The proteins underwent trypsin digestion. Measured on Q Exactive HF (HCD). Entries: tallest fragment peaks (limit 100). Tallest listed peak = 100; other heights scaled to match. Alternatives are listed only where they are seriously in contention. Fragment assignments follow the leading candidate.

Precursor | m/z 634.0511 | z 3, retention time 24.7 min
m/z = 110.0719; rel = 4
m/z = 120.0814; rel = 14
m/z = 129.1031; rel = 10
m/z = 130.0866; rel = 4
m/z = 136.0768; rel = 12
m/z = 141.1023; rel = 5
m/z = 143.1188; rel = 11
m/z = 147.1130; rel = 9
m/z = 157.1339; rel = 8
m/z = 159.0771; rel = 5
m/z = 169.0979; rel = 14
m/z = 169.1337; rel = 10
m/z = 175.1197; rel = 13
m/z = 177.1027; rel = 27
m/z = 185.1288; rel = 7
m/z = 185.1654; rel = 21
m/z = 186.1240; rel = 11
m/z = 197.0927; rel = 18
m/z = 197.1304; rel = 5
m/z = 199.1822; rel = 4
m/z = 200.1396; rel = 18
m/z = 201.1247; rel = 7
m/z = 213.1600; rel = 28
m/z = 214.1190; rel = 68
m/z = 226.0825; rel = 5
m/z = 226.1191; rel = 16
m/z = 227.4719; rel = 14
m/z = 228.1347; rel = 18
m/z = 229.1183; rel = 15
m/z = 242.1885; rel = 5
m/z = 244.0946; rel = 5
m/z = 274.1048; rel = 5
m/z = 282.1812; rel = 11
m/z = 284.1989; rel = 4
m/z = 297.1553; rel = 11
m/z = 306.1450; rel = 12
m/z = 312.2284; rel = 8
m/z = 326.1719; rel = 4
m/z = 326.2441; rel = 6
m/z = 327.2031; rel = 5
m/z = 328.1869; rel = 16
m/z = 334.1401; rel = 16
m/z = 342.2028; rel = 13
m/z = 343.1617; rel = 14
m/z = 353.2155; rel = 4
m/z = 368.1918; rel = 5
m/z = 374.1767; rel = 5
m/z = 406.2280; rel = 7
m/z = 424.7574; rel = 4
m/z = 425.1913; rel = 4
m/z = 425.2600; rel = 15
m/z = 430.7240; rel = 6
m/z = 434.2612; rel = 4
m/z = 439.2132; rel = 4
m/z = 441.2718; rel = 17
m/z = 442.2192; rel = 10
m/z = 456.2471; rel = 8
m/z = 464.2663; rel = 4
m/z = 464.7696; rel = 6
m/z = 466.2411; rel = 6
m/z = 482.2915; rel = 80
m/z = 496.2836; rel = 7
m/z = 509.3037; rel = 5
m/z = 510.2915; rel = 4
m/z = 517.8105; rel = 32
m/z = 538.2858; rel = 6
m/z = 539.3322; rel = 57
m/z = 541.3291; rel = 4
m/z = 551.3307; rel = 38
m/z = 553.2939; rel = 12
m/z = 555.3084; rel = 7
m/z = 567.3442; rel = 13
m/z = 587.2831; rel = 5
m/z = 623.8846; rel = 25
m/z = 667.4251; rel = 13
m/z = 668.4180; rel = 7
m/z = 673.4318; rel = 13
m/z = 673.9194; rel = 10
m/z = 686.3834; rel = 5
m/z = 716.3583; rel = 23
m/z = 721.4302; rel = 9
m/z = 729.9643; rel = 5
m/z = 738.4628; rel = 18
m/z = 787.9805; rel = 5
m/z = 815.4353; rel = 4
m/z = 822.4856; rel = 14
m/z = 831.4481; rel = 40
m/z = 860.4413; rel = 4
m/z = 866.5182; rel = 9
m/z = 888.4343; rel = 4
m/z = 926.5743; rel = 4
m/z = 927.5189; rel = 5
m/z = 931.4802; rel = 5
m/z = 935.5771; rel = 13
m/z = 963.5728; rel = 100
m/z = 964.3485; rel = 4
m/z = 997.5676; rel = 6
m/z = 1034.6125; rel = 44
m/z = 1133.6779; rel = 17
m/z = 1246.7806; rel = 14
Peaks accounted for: y1 = 175.12; y5 = 539.33; y6 = 667.43; y7 = 738.46; y9 = 963.57; y9^2 = 482.29; y10^2 = 517.81; y11 = 1133.68; y11^2 = 567.34; y12 = 1246.78; y12^2 = 623.88; y14^2 = 729.96; b2 = 214.12; b3 = 327.20; b5 = 555.31; b10 = 1034.61; y7-17 = 721.43; y10-17^2 = 509.30; b2-17 = 197.09; b5-17 = 538.29; a2 = 186.12; internal AP-28 = 141.10; internal AP = 169.10; internal PV-28 = 169.13; internal LV-28 = 185.17; internal PV = 197.13; internal AK = 200.14; internal LD-28 = 201.12; internal LV = 213.16; internal PQ = 226.12; internal NL = 228.13; internal LD = 229.12; internal LVA = 284.20; internal APQ = 297.16; internal VLV = 312.23; internal LVL = 326.24; internal DLV = 328.19; internal LDL = 342.20; internal NLD = 343.16; internal APQA = 368.19; internal LDLV = 441.27; internal NLDL = 456.25
Match: VNLDLVLVAPQAKPPVAR, 0.99
Molecular formula: C87H150N24O23 | Calculated monoisotopic mass: 1899.1306 Da | Precursor error: +0.5 ppm | Explained intensity: 62% | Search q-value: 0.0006 | Precursor neutral mass: 1899.131 Da | Order not shown by the fragments: V1-N2, P14-A17